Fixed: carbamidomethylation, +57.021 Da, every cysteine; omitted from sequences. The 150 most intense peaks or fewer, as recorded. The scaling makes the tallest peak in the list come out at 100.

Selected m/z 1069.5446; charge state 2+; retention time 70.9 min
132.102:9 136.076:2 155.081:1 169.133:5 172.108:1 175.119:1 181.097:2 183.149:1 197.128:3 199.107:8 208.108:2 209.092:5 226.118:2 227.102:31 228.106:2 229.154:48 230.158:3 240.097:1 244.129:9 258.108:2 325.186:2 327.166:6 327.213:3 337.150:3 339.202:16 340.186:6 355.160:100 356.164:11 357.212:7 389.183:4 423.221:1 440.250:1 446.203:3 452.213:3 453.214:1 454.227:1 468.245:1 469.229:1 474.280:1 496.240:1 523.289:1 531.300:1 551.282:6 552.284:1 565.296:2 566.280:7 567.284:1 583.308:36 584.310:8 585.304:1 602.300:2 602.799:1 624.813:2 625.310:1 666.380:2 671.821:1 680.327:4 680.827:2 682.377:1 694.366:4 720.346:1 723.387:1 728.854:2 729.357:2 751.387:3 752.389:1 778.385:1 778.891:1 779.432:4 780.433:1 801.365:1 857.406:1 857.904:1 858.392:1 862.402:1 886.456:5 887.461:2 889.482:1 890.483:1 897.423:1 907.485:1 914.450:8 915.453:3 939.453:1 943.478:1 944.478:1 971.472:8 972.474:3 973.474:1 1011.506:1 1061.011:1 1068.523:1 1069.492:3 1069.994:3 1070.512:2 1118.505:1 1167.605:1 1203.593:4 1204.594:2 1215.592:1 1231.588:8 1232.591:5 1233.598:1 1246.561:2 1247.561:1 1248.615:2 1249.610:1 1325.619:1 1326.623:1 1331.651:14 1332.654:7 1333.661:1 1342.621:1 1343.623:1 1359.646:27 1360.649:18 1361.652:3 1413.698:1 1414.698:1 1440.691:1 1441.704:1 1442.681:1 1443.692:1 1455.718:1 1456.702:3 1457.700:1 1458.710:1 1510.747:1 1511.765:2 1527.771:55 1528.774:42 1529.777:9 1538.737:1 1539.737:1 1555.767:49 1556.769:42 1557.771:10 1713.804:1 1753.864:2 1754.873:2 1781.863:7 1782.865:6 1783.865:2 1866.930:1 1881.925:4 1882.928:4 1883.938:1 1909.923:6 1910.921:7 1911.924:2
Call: IGRFGYGYGPYQPVPEQPL
How sure: 99%
Modified residues: none; Theoretical neutral mass: 2137.0633 Da; Share of listed intensity explained: 92%; Protein's organism: Homo sapiens; Neutral mass: 2137.075 Da; Peptide ends: one end was not made by the enzyme
Interpreted peaks: 132.102 y1 +L, 229.154 y2 +P, 357.212 y3 +Q, 583.308 y5 +PE, 682.377 y6 +V, 779.432 y7 +P, 907.485 y8 +Q, 1167.605 y10 +PY, 327.213 b3 +IGR, 474.280 b4 +F, 531.300 b5 +G, 694.366 b6 +Y, 751.387 b7 +G, 914.450 b8 +Y, 971.472 b9 +G, 1231.588 b11 +PY, 1359.646 b12 +Q, 680.327 b12 2+, 1456.702 b13 +P, 728.854 b13 2+, 1555.767 b14 +V, 778.385 b14 2+, 1781.863 b16 +PE, 1909.923 b17 +Q, 339.202 y3-H2O, 340.186 y3-NH3, 468.245 y4-H2O, 469.229 y4-NH3, 565.296 y5-H2O, 566.280 y5-NH3, 889.482 y8-H2O, 897.423 b8-NH3, 1342.621 b12-NH3, 720.346 b13-NH3 2+, 1538.737 b14-NH3, 886.456 a8, 943.478 a9, 1203.593 a11, 1331.651 a12, 1527.771 a14, 1753.864 a16, 1881.925 a17, 155.081 internal-GP, 169.133 internal-PV-CO, 197.128 internal-PV, 199.107 internal-PE-CO, 209.092 internal-PE-H2O, 226.118 internal-QP, 227.102 internal-PE, 240.097 internal-EQ-H2O, 258.108 internal-EQ, 325.186 internal-QPV, 337.150 internal-PEQ-H2O, 355.160 internal-PEQ, 389.183 internal-PYQ, 423.221 internal-PVPE, 446.203 internal-GPYQ, 452.213 internal-PEQP, 454.227 internal-VPEQ, 551.282 internal-PVPEQ, 585.304 internal-PYQPV, 136.076 imm Y, 228.106 internal-PE iso1, 230.158 y2 iso1, 356.164 internal-PEQ iso1, 453.214 internal-PEQP iso1, 552.284 internal-PVPEQ iso1, 567.284 y5-NH3 iso1, 584.310 y5 iso1, 680.827 b12 2+ iso1, 729.357 b13 2+ iso1, 752.389 b7 iso1, 778.891 b14 2+ iso1, 780.433 y7 iso1, 887.461 a8 iso1, 890.483 y8-H2O iso1, 915.453 b8 iso1, 944.478 a9 iso1, 972.474 b9 iso1, 973.474 b9 iso2, 1204.594 a11 iso1, 1232.591 b11 iso1, 1233.598 b11 iso2, 1332.654 a12 iso1, 1333.661 a12 iso2, 1343.623 b12-NH3 iso1, 1360.649 b12 iso1, 1361.652 b12 iso2, 1457.700 b13 iso1, 1458.710 b13 iso2, 1528.774 a14 iso1, 1529.777 a14 iso2, 1539.737 b14-NH3 iso1, 1556.769 b14 iso1, 1557.771 b14 iso2, 1754.873 a16 iso1, 1782.865 b16 iso1, 1783.865 b16 iso2, 1882.928 a17 iso1, 1883.938 a17 iso2, 1910.921 b17 iso1, 1911.924 b17 iso2

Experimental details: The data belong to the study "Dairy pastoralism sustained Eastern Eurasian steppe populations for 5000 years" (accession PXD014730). The sample derives from Homo sapiens. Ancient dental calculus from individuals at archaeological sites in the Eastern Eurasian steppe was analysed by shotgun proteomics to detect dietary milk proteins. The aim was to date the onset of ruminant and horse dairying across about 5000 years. Sample details: material: dental calculus; extract: demineralized, SP3 protein extraction. The sample was digested using trypsin. Acquired on Q Exactive.